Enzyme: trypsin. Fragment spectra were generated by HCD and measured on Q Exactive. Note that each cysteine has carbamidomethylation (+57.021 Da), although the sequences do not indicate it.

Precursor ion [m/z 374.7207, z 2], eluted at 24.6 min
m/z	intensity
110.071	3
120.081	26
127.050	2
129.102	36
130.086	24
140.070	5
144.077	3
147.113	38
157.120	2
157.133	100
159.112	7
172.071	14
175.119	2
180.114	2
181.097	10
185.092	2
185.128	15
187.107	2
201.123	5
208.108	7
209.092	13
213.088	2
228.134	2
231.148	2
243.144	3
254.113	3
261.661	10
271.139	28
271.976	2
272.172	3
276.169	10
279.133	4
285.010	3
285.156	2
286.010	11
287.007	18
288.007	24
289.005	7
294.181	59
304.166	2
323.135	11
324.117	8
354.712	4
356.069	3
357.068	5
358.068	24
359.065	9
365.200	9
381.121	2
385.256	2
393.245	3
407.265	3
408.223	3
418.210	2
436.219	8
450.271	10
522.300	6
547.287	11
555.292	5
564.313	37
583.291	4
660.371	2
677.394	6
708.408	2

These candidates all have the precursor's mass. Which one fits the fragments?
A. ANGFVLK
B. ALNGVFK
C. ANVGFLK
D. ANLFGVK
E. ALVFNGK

Best fit: B

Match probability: 99%
Annotation:
* 157.13 = a2
* 294.18 = y2
* 147.11 = y1
* 564.31 = y5
* 129.10 = y1-H2O
* 271.14 = NGV internal
* 120.08 = Imm-F
* 130.09 = y1-NH3
* 185.13 = b2
* 172.07 = NG internal
* 547.29 = y5-NH3
* 450.27 = y4
* 276.17 = y2-H2O
* 677.39 = y6
* 144.08 = NG-CO internal
* 393.25 = y3
* 285.16 = LNG internal
* 660.37 = y6-NH3
* 418.21 = NGVF internal
* 304.17 = GVF internal
* 228.13 = LN internal